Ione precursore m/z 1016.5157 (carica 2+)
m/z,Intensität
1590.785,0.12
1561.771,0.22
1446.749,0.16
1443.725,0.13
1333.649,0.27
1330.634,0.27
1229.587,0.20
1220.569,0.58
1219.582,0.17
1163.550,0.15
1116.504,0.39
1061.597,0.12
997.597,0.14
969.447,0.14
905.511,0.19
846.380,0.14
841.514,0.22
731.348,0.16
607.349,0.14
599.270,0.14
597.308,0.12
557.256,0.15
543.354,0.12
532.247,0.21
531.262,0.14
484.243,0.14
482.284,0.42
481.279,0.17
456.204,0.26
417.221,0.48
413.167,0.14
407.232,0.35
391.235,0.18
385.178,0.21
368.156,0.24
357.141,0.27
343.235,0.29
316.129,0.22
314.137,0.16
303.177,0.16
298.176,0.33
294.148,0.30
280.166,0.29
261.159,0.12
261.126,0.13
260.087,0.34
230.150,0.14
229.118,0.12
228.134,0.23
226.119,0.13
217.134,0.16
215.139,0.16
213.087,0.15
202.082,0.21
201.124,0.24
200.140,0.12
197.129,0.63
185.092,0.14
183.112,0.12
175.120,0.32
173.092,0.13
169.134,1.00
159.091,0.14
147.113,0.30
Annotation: [(147.11, "y1 +K"), (294.15, "y2 +M(ox)"), (407.23, "y3 +L"), (607.35, "y5 +TV"), (905.51, "y9"), (1061.60, "y11 +GV"), (260.09, "b3 +SGD"), (357.14, "b4 +P"), (456.20, "b5 +V"), (557.26, "b6 +T"), (230.15, "y2-CH4SO"), (343.24, "y3-CH4SO"), (841.51, "y9-CH4SO"), (997.60, "y11-CH4SO")]
Candidate: SGDPVTADDLGVGGALTVLM(ox)K, 0.99
Modified residues: oxidation on M20 | Bonds covered: 10 of 20 | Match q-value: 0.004 | Order not shown by the fragments: S1-D3, A7-L10, G11-V12, G13-L16, T17-V18

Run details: Digestion was done with trypsin. Fragmentation by HCD.